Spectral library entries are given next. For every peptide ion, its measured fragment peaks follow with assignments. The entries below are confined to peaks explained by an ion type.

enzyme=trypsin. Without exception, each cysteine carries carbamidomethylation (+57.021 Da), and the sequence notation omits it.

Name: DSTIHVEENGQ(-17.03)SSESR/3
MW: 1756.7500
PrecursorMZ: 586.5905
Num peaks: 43
172.071 8 internal NG
175.071 34 a2
175.119 19 y1
203.066 14 b2
209.139 5 internal HV-CO
215.138 3 internal TI
237.134 8 internal HV
245.126 6 y2-NH3
251.150 6 internal IH
262.151 36 y2
274.130 5 y5-H2O^2+
283.102 14 internal NGQ(-17.03)
283.133 5 y5^2+
286.103 15 b3-H2O
304.112 2 b3
352.199 9 internal TIH
373.179 3 y3-H2O
391.192 26 y3
412.145 3 internal ENGQ(-17.03)
478.225 57 y4
541.741 5 b10^2+
542.239 6 b10^2+ 13C
547.245 5 y5-H2O
554.256 14 b5
565.257 100 y5
653.330 11 b6
662.772 9 y12-NH3^2+
671.283 8 y12^2+
719.317 3 y13-NH3^2+
769.841 5 y14-NH3^2+
778.343 6 y14^2+
782.366 17 b7
830.324 5 y8-NH3
847.355 3 y8
911.415 8 b8
959.367 3 y9-NH3
976.392 5 y9
1082.474 15 b10
1088.406 6 y10-NH3
1105.437 6 y10
1187.482 5 y11-NH3
1193.502 9 b11
1204.506 3 y11
Probability: 85%
Not ruled out: DSTIHVEEN(-17.03)GQSSESR - 5%

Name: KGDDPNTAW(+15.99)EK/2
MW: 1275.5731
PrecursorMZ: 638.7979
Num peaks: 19
129.102 100 y1-H2O
130.086 9 y1-NH3
147.113 24 y1
258.144 3 y2-H2O
276.157 2 y2
301.152 4 b3
399.149 2 b4-NH3
416.179 19 b4
460.222 2 y3-H2O
478.229 3 y3
629.799 3 precursor-H2O^2+
630.290 10 precursor-NH3^2+
650.307 3 y5
799.360 10 b8
861.412 28 y7
976.433 3 y8
1001.429 2 b9
1130.481 3 b10
1148.481 8 y10
Probability: 90%

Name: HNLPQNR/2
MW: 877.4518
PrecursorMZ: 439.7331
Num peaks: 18
70.066 3 imm. P
86.097 3 imm. L/I
110.072 100 imm. H
112.087 1 imm. R-NH3
175.119 13 y1
224.114 3 a2
235.082 6 b2-NH3
252.109 29 b2
347.182 12 b3-H2O
365.194 6 b3
417.225 1 y3
430.725 3 precursor-H2O^2+
431.217 6 precursor-NH3^2+
497.249 3 y4-NH3
514.274 25 y4
627.358 16 y5
724.373 2 y6-NH3
741.401 12 y6
Probability: 98%